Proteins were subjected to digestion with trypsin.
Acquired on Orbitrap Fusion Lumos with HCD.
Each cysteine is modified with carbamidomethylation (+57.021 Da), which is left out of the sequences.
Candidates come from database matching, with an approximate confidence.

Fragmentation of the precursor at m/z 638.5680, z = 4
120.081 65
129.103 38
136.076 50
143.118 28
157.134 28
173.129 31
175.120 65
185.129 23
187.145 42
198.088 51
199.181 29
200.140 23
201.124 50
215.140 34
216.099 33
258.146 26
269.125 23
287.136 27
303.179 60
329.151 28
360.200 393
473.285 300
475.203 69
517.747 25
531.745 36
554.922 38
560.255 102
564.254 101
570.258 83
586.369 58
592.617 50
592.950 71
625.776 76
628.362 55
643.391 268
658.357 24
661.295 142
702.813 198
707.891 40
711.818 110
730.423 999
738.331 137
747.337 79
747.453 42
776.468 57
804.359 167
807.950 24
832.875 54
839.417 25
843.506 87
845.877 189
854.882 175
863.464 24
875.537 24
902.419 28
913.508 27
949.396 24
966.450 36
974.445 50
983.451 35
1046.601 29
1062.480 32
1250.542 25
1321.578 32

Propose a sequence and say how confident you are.
IATHCHNDLGMATANTISGILGGAR (confidence 99%)

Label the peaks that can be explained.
{"157.134": "a2", "173.129": "internal IS-CO", "175.120": "y1", "185.129": "b2", "187.145": "internal TI-CO", "198.088": "internal NT-H2O", "201.124": "internal IS", "215.140": "internal TI", "216.099": "internal NT", "258.146": "internal ISG", "269.125": "internal TAN-H2O", "287.136": "internal TAN", "303.179": "y3", "360.200": "y4", "473.285": "y5", "475.203": "b8^2+", "531.745": "b9^2+", "560.255": "b10^2+", "570.258": "b16^3+", "586.369": "y6", "625.776": "b11^2+", "643.391": "y7", "661.295": "b12^2+", "702.813": "b13-H2O^2+", "711.818": "b13^2+", "730.423": "y8", "738.331": "b14-H2O^2+", "747.337": "b14^2+", "804.359": "b15^2+", "843.506": "y9", "845.877": "b16-H2O^2+", "854.882": "b16^2+", "902.419": "b17-H2O^2+", "949.396": "b8", "974.445": "b19-H2O^2+", "983.451": "b19^2+", "1062.480": "b9", "1250.542": "b11", "1321.578": "b12"}

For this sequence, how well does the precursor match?
The theoretical m/z is 638.5681, which gives an error of -0.1 ppm.